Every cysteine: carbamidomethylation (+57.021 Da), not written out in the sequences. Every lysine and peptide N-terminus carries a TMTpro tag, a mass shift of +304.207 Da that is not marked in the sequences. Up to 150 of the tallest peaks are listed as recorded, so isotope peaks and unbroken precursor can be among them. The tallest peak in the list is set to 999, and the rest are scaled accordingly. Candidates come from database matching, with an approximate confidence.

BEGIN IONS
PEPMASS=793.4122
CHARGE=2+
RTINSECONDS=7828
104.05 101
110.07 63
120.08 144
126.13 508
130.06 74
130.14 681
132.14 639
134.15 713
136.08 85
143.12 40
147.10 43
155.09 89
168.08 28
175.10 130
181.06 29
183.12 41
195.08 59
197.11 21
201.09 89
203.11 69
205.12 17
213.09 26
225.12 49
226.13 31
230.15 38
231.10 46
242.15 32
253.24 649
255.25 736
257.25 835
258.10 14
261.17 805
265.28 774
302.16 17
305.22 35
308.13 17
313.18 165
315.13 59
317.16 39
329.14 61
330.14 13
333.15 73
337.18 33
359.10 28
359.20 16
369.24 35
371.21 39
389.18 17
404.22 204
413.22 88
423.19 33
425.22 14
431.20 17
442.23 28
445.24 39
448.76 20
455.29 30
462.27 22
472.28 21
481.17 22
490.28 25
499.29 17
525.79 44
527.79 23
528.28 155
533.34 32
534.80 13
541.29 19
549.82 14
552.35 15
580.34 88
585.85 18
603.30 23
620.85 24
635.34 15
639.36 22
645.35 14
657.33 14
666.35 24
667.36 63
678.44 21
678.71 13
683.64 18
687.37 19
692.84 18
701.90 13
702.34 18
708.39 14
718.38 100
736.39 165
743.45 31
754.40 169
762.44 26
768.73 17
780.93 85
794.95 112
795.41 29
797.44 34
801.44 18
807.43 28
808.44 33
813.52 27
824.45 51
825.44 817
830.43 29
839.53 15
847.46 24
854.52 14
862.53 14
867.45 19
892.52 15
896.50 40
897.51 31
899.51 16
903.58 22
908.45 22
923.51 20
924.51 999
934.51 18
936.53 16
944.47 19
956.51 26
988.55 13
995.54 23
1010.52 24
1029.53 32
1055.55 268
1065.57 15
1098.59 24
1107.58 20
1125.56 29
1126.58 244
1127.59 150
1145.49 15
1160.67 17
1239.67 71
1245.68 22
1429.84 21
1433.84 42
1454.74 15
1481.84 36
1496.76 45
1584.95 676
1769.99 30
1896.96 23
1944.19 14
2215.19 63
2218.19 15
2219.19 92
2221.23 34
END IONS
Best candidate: FQSSAVMALQEA [secure]
Modified residues: only the fixed ones
Formula: C63[13C]7H113N15[15N]2O22S
Matched intensity: 41%
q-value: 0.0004
Precursor neutral mass: 1584.810 Da
Termini: one end was not made by the enzyme
Residues the ladder does not order: F1-Q2, Q10-E11
Fragment annotation:
- b2, 580.34
- b4, 754.40
- b5, 825.44
- b6, 924.51
- b7, 1055.55
- b8, 1126.58
- b9, 1239.67
- b11, 1496.76
- y3-18, 329.14
- b4-18, 736.39
- b5-18, 807.43
- a2, 552.35
- a5, 797.44
- a8, 1098.59
- ALQ internal, 313.18
- imm. M, 104.05
- imm. F, 120.08
- tag reporter, 126.13
- tag reporter, 130.14
- tag reporter, 132.14
- tag reporter, 134.15
- b8 iso1, 1127.59

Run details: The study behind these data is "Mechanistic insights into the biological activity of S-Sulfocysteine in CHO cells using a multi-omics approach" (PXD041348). Organism(s): Cricetulus griseus. Conditions of this sample: run type: fraction series; strain: CHO-K1 GS; material: cells; extract: tryptic peptides, high pH reversed-phase fraction; fraction: fraction 3. Digestion: trypsin. Mass spectrometer used: timsTOF Pro.